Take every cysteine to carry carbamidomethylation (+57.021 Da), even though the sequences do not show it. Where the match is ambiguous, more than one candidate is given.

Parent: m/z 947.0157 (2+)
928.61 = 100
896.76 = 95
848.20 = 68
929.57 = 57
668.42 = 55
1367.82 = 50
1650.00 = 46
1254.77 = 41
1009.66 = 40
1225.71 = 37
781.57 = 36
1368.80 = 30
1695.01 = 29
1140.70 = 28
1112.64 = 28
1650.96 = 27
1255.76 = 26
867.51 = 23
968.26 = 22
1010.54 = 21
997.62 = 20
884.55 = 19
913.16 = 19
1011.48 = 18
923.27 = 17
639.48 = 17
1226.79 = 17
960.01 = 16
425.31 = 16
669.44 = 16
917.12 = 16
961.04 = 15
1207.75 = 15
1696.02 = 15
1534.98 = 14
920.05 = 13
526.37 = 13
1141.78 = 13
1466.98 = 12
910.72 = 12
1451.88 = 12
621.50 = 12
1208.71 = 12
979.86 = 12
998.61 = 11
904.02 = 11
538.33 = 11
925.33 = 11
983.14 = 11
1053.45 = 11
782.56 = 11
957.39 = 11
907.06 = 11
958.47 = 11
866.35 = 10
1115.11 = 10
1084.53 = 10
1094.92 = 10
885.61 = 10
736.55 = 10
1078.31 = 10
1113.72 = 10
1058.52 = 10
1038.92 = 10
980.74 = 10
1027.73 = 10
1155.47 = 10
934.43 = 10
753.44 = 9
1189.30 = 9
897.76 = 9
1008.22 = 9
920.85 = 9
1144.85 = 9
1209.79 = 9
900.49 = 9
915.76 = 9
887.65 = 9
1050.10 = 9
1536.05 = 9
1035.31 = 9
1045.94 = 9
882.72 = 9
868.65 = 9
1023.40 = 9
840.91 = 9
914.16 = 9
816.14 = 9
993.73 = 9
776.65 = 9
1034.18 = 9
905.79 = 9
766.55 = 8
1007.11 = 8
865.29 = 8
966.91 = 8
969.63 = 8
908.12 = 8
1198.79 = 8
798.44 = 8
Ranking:
* TPPMVLNMLDLPVLDPK [0.99]
Calculated mass: 1892.0151 Da
Matched intensity: 54%
Bond coverage: 11 of 16
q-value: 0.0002
Taxon: Chlamydomonas reinhardtii
Measured neutral mass: 1892.017 Da
Residues the ladder does not order: T1-P2, P3-M4, P12-L14, P16-K17
Peak identities: 668.42 (y6); 781.57 (y7); 1009.66 (y9); 1140.70 (y10); 1254.77 (y11); 1367.82 (y12); 1466.98 (y13); 1695.01 (y15); 848.20 (y15(2+)); 526.37 (b5); 639.48 (b6); 753.44 (b7); 884.55 (b8); 997.62 (b9); 1112.64 (b10); 1225.71 (b11); 1534.98 (b14); 1650.00 (b15); 621.50 (b6-18); 736.55 (b7-17); 867.51 (b8-17); 1207.75 (b11-18); 896.76 (y16(2+) or y8); 669.44 (y6 isotope); 782.56 (y7 isotope); 868.65 (b8-17 isotope); 885.61 (b8 isotope); 998.61 (b9 isotope); 1010.54 (y9 isotope); 1113.72 (b10 isotope); 1141.78 (y10 isotope); 1226.79 (b11 isotope); 1255.76 (y11 isotope); 1368.80 (y12 isotope); 1536.05 (b14 isotope); 1650.96 (b15 isotope); 1696.02 (y15 isotope)

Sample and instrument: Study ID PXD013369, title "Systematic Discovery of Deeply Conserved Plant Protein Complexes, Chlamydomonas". Sampled organism(s): Chlamydomonas reinhardtii. The sample: run type: fraction series; strain: UTEX 2337 (cell wall-less); material: whole cells; extract: nuclear extract (CelLytic PN kit); method: size exclusion fractionation (BioSep-SEC-s4000), Orbitrap Fusion; fraction: 27. Protease used: trypsin. Low-resolution MS/MS; allow 0.5 m/z on fragment masses.